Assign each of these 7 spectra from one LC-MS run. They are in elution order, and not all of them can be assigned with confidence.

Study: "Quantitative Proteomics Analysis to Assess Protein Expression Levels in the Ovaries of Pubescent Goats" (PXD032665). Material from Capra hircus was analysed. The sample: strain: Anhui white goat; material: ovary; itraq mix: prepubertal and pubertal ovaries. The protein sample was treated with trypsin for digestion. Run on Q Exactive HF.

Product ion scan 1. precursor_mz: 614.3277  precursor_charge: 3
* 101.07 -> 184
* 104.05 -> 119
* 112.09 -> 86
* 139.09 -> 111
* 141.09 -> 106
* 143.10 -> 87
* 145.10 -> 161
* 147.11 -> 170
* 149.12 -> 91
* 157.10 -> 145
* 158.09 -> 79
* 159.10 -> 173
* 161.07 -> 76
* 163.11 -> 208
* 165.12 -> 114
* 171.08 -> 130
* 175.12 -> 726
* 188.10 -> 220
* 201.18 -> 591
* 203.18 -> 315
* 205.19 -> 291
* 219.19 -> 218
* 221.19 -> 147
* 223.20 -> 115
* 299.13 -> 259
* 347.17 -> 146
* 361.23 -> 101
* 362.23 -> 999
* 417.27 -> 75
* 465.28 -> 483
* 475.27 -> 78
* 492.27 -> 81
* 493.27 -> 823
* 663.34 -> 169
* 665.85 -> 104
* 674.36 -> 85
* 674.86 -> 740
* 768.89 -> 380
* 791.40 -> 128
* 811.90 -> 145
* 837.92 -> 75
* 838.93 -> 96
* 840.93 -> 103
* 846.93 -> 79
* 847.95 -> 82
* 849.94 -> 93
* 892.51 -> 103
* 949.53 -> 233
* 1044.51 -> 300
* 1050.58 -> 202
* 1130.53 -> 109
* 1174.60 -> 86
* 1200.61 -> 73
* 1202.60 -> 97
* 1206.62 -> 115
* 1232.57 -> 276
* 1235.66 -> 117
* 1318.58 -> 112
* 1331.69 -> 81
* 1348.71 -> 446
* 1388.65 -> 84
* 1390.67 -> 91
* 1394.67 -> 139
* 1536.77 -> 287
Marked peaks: 362.23 b1, 493.27 b2, 674.86 y10 2+, 175.12 y1, 465.28 a2, 1348.71 y10, 1044.51 b8-H2O, 299.13 internal P(+15.99)GQ, 949.53 y6, 1050.58 y7, 101.07 Imm-Q, 663.34 b4, 347.17 y3, 171.08 internal P(+15.99)G, 791.40 b5, 104.05 Imm-M, 1235.66 y9, 665.85 y10-H2O 2+, 892.51 y5, 112.09 Imm-R-NH3, 1331.69 y10-NH3, 158.09 y1-NH3, 475.27 y6 2+
Best hit: (+304.21)-GMP(+15.99)GQTGP(+15.99)K(+304.21)GDR (confidence 0.90)

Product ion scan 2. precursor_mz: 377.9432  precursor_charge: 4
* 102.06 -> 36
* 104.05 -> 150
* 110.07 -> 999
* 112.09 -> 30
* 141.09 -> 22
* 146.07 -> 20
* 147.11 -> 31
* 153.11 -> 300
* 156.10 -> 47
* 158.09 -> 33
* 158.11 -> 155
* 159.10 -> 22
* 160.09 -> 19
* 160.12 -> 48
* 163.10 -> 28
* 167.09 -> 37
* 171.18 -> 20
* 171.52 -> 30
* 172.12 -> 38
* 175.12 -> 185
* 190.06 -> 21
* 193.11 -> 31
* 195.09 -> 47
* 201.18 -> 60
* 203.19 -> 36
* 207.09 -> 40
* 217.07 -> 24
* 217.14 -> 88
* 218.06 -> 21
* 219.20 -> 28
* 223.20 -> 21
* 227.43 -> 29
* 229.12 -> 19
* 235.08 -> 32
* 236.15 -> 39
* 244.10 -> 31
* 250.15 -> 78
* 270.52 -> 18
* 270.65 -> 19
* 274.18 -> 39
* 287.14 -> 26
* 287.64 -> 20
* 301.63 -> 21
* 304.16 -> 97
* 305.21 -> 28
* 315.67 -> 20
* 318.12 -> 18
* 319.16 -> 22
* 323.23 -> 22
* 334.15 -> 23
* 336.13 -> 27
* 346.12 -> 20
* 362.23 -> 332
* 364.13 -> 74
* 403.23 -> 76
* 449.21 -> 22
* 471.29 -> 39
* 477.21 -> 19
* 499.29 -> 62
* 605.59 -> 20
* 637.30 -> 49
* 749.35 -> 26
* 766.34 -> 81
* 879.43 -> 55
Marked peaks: 110.07 Imm-H, 362.23 b1, 175.12 y1, 104.05 Imm-M, 304.16 y2, 766.34 y6, 250.15 b2 2+, 403.23 y3, 364.13 internal EN(-17.03)H, 499.29 b2, 879.43 y7, 637.30 y5, 207.09 internal N(-17.03)H-CO, 471.29 a2, 102.06 Imm-E, 158.09 y1-NH3, 235.08 internal N(-17.03)H, 112.09 Imm-R-NH3, 287.14 y2-NH3, 334.15 internal N(-17.03)HV, 319.16 y5 2+, 346.12 internal EN(-17.03)H-H2O, 315.67 b3 2+, 270.65 y4 2+, 477.21 internal LEN(-17.03)H, 229.12 internal VE
Best hit: (+304.21)-GHMLEN(-17.03)HVER (confidence 0.75)

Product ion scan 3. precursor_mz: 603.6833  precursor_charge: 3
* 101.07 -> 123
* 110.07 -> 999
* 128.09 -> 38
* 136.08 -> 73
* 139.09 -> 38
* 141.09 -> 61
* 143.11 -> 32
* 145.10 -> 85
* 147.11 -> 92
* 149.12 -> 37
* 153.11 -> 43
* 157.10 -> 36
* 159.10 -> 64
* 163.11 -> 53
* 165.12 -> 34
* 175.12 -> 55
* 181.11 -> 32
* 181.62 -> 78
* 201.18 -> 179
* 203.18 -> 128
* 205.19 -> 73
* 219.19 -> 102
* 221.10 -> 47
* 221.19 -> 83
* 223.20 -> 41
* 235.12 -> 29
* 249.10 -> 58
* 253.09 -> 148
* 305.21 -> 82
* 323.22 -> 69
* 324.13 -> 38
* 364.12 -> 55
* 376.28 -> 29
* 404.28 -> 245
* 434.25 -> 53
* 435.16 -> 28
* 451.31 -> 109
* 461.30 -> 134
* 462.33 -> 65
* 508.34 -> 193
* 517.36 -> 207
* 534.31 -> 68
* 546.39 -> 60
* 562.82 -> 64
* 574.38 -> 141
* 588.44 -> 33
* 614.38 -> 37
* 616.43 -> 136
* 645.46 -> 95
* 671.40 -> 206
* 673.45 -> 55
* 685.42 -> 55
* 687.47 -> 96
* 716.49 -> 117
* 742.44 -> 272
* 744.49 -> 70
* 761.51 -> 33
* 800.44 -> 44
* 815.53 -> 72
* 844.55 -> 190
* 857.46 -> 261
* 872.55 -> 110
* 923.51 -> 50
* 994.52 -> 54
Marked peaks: 110.07 Imm-H, 857.46 y4, 404.28 b1, 517.36 b2, 616.43 b3, 101.07 Imm-Q, 451.31 y1, 687.47 b4, 305.21 tag ion, 136.08 Imm-Y, 815.53 b5, 562.82 b7 2+, 685.42 y3, 994.52 y5, 614.38 y2, 588.44 a3, 376.28 a1
Best hit: (+304.21)-VLVAQHD(+57.02)AYK(+304.21) (confidence 0.40); alternatively (+304.21)-VLVAQH(+57.02)DAYK(+304.21) (confidence 0.15)

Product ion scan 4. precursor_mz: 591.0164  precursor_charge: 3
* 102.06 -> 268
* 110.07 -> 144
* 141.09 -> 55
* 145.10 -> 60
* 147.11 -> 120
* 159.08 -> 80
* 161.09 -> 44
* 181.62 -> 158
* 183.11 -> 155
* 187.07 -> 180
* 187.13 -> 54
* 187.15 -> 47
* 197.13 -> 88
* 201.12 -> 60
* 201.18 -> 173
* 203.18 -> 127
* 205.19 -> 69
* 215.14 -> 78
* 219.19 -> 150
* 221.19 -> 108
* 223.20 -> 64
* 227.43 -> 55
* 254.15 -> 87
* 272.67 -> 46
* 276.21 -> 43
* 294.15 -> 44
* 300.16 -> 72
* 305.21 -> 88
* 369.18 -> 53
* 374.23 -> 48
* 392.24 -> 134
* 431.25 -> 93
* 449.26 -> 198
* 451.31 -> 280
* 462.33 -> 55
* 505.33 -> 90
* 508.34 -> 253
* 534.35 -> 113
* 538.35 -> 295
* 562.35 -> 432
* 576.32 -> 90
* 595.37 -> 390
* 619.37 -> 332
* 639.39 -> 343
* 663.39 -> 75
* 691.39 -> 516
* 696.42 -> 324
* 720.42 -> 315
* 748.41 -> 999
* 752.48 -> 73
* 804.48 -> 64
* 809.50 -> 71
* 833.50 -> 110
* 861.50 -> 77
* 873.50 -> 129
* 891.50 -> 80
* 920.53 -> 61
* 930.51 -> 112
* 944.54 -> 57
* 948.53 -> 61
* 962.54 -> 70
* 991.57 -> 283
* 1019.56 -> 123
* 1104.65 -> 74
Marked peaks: 748.41 b4, 562.35 b3, 639.39 y3, 720.42 a4, 538.35 y2, 991.57 a7, 451.31 y1, 392.24 b1, 1019.56 b7, 534.35 a3, 930.51 b6-H2O, 833.50 a5, 505.33 b2, 305.21 tag ion, 861.50 b5, 752.48 y4, 948.53 b6, 920.53 a6
Best hit: (+304.21)-SLGE(+57.02)ISALTSK(+304.21) (confidence 0.60)

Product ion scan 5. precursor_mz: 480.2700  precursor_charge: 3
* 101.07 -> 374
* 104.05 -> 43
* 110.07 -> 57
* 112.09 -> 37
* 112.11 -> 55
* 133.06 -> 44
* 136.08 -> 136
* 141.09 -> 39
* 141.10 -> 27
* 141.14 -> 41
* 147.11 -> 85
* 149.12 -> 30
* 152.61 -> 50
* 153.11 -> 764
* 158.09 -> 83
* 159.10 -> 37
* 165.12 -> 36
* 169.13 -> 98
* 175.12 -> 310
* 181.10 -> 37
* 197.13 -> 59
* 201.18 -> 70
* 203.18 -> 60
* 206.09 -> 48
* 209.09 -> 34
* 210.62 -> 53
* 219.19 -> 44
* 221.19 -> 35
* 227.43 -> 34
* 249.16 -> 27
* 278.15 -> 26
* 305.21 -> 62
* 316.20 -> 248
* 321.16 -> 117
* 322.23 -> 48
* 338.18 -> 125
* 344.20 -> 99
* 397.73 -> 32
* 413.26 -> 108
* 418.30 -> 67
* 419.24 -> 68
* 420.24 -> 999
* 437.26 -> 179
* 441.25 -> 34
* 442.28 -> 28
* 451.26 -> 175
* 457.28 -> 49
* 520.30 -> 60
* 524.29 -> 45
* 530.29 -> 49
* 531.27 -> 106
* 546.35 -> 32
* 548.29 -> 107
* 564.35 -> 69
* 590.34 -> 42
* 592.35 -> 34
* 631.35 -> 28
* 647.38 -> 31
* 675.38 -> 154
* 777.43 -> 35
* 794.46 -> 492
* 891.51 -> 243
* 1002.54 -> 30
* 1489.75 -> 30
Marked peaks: 420.24 b1, 794.46 y6, 101.07 Imm-Q, 175.12 y1, 891.51 y7, 451.26 y3, 136.08 Imm-Y, 338.18 y2, 321.16 y2-NH3, 548.29 b2, 531.27 b2-NH3, 169.13 internal T(-18.01)I-CO, 158.09 y1-NH3, 564.35 y4, 305.21 tag ion, 520.30 a2, 197.13 internal T(-18.01)I, 530.29 b2-H2O, 457.28 internal FT(-18.01)IL, 112.09 Imm-R-NH3, 777.43 y6-NH3, 441.25 internal PFT(-18.01)I, 397.73 y6 2+, 647.38 y5, 1002.54 y8-NH3
Best hit: (+304.21)-DQPFT(-18.01)ILYR (confidence 0.90)

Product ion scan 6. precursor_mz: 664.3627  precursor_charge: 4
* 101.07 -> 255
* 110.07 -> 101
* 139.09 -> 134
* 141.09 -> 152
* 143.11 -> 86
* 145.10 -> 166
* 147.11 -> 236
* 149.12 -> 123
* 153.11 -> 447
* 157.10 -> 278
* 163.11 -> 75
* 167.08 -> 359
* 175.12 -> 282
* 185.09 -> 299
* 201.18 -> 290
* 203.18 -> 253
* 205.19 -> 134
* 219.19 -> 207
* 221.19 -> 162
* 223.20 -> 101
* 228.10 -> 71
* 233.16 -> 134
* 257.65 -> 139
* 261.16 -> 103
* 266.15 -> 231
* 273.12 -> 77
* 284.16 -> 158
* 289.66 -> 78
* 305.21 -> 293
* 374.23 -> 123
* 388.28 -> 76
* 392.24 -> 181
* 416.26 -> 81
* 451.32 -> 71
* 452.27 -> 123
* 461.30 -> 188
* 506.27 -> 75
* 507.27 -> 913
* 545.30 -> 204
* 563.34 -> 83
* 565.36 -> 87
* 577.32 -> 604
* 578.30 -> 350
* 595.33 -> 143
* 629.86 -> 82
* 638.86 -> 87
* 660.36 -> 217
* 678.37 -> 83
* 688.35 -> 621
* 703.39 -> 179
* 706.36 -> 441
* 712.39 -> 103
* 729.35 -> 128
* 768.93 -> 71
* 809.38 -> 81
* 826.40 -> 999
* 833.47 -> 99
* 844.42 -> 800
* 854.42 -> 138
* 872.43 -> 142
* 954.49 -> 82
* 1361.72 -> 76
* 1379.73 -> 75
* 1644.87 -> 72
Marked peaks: no assignments
Best hit: unknown

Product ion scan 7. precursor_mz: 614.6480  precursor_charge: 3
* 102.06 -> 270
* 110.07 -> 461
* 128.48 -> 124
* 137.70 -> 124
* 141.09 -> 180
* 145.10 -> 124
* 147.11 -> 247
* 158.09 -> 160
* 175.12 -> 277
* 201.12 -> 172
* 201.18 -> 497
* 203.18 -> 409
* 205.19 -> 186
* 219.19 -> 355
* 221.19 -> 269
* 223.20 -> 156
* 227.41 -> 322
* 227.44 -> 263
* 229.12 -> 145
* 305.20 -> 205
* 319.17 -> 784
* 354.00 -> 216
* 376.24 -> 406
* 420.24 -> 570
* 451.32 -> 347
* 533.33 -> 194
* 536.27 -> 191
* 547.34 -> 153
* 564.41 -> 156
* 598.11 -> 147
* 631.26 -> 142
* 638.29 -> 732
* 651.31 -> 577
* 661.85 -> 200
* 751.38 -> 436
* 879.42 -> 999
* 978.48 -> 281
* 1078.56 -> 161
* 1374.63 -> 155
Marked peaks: 879.42 b5, 319.17 y3, 638.29 y6, 651.31 b3, 751.38 y7, 376.24 b1, 978.48 b6, 175.12 y1, 536.27 b2, 201.12 internal N(+0.98)L-CO, 1078.56 y10, 158.09 y1-NH3, 229.12 internal N(+0.98)L
Best hit: (+304.21)-AC(+57.02)N(+0.98)LDVILGFDGSR (confidence 0.99)